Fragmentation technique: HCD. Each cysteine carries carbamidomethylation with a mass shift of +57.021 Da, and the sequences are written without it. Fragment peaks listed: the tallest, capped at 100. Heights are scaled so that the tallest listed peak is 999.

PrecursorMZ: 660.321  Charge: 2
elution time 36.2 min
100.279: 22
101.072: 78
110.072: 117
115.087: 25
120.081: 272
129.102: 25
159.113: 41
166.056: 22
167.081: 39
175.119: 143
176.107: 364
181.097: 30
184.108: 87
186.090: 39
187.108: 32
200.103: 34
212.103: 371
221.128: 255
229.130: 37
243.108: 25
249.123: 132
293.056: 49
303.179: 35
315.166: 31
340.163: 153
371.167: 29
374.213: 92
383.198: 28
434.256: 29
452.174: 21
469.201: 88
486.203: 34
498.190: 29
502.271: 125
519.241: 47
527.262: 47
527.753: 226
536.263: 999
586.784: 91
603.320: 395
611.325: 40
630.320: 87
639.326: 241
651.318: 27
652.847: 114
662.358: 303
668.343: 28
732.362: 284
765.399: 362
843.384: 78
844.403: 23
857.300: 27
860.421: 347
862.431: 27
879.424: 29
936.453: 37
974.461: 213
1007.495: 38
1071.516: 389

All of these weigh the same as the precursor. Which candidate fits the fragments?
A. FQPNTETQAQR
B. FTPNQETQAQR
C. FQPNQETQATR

Option B, FTPNQETQAQR. b and y ions that find a matching peak: 7 for A, 12 for B and 2 for C.

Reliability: confident, 99%
Ion assignments: 175.119 = y(1); 303.179 = y(2); 374.213 = y(3); 502.271 = y(4); 603.320 = y(5); 732.362 = y(6); 860.421 = y(7); 974.461 = y(8); 1071.516 = y(9); 536.263 = y(9) 2+; 586.784 = y(10) 2+; 249.123 = b(2); 843.384 = y(7)-NH3; 527.262 = y(9)-H2O 2+; 527.753 = y(9)-NH3 2+; 221.128 = a(2); 651.318 = precursor-H2O 2+; 184.108 = internal PN-CO; 200.103 = internal QA; 212.103 = internal PN; 243.108 = internal NQ; 340.163 = internal PNQ; 469.201 = internal PNQE; 101.072 = Imm-Q; 120.081 = Imm-F